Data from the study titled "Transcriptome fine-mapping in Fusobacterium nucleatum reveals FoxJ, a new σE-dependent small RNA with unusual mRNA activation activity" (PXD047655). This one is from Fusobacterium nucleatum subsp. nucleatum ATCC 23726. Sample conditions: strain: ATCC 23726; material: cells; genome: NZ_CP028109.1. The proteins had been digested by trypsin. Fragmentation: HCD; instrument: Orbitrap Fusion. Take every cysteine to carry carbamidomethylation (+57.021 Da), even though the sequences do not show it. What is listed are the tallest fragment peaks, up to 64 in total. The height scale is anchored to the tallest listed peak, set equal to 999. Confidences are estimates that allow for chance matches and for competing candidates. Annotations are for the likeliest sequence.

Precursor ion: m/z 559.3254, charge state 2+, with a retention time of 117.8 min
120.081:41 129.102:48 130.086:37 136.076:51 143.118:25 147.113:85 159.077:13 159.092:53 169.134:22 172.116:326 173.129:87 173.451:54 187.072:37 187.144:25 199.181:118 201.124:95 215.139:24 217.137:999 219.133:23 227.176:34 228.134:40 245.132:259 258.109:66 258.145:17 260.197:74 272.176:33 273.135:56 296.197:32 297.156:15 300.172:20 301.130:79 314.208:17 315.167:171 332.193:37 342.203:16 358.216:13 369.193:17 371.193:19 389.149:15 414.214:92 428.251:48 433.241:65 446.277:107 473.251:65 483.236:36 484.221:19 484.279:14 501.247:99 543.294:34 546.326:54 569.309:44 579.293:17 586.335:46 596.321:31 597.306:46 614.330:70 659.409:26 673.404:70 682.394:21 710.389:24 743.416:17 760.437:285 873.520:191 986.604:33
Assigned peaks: 147.113 [y1 +K], 260.197 [y2 +L], 446.277 [y3 +W], 673.404 [y5 +LN], 760.437 [y6 +S], 873.520 [y7 +I], 986.604 [y8 +L], 245.132 [b2 +ML], 358.216 [b3 +I], 129.102 [y1-H2O], 130.086 [y1-NH3], 543.294 [y4-NH3], 743.416 [y6-NH3], 217.137 [a2], 173.129 [internal IS-CO], 199.181 [internal LI-CO], 201.124 [internal IS], 227.176 [internal LI], 228.134 [internal LN], 272.176 [internal WL-CO], 273.135 [internal NW-CO], 296.197 [internal LIS-H2O], 297.156 [internal SLN-H2O], 300.172 [internal WL], 301.130 [internal NW], 314.208 [internal LIS], 315.167 [internal SLN], 414.214 [internal LNW], 428.251 [internal ISLN], 501.247 [internal SLNW], 159.092 [immonium W]
Putative peptide: MLISLNWLK
Confidence: near certain, 99%
Could also be: nothing close
Elemental formula: C53H88N12O12S | Monoisotopic mass: 1116.6365 Da | Protein: Phenylalanine--tRNA ligase beta subunit (pheT, Q8RHB5) | Protein's organism: Fusobacterium nucleatum